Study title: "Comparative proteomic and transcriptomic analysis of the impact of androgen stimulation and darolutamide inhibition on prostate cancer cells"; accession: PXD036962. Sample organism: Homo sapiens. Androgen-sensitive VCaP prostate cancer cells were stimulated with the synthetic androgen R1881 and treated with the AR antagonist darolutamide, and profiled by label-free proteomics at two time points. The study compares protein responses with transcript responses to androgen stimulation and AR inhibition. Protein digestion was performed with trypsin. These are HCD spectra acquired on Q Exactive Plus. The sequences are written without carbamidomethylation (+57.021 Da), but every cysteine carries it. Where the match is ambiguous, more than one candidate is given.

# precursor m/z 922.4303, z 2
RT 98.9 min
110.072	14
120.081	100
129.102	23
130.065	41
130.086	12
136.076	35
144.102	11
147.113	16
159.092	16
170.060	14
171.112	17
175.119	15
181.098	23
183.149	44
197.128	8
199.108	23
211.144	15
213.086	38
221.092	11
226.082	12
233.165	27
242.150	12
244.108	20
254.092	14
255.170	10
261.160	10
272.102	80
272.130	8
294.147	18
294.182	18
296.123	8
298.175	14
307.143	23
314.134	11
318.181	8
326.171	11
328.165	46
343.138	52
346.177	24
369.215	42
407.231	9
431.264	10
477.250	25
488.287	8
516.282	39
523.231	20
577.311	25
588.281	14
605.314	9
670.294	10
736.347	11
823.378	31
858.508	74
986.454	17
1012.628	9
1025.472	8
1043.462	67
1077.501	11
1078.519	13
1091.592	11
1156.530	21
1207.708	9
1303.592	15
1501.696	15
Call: (+27.99)-GWAPTFLGYSMQGLCK, highly likely
Mods: formylation on the N-terminus
Bonds covered: 12 of 15
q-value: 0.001
Measured neutral mass: 1842.846 Da
Peak annotations: 147.113 [y1], 307.143 [y2], 477.250 [y4], 605.314 [y5], 736.347 [y6], 823.378 [y7], 986.454 [y8], 1043.462 [y9], 1156.530 [y10], 1303.592 [y11], 1501.696 [y13], 272.102 [b2], 343.138 [b3], 129.102 [y1-H2O], 130.086 [y1-NH3], 588.281 [y5-NH3], 1025.472 [y9-H2O], 254.092 [b2-H2O], 523.231 [b5-H2O], 670.294 [b6-H2O], 244.108 [a2], 171.112 [int. LG], 181.098 [int. PT-H2O], 199.108 [int. PT], 221.092 [int. GY], 233.165 [int. FL-CO], 261.160 [int. FL], 318.181 [int. FLG], 328.165 [int. PTF-H2O], 346.177 [int. PTF], 516.282 [int. PTFLG], 120.081 [imm F], 136.076 [imm Y], 159.092 [imm W]